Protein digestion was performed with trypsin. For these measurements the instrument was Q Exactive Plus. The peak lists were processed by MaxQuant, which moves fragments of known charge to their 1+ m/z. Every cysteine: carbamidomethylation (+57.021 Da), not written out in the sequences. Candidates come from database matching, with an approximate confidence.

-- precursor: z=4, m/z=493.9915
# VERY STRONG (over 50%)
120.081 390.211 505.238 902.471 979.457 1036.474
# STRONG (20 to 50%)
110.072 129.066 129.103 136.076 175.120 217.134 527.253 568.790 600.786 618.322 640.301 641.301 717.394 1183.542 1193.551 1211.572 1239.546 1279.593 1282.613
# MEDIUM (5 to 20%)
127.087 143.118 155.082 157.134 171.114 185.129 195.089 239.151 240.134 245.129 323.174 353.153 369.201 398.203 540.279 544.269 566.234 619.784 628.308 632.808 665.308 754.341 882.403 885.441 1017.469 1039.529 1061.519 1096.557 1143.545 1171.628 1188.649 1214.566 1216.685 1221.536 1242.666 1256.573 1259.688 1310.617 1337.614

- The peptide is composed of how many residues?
  18 residues long.

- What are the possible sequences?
  QKGETFADGHGQVLDTNR
How sure: 0.99

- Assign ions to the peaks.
  imm. H 110.072; imm. F 120.081; y1 175.120; int. GH 195.089; b2-H2O 239.151; b2-NH3 240.134; y3 390.211; y4 505.238; b5-NH3 527.253; b5 544.269; y5 618.322; b12-H2O^2 619.784; y12-H2O^2 632.808; y6 717.394; y8-NH3 885.441; y8 902.471; y9 1039.529; y10 1096.557; y11-H2O 1193.551; y11 1211.572; b12-NH3 1239.546; b12 1256.573; y12 1282.613; b13-H2O 1337.614

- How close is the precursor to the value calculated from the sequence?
  Theoretical m/z 493.9922; mass error -1.5 ppm.

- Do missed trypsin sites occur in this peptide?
  The peptide has 1, after K2.

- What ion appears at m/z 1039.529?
  Ion y9 is the peak at m/z 1039.529: the last 9 residues (HGQVLDTNR), charge 1+.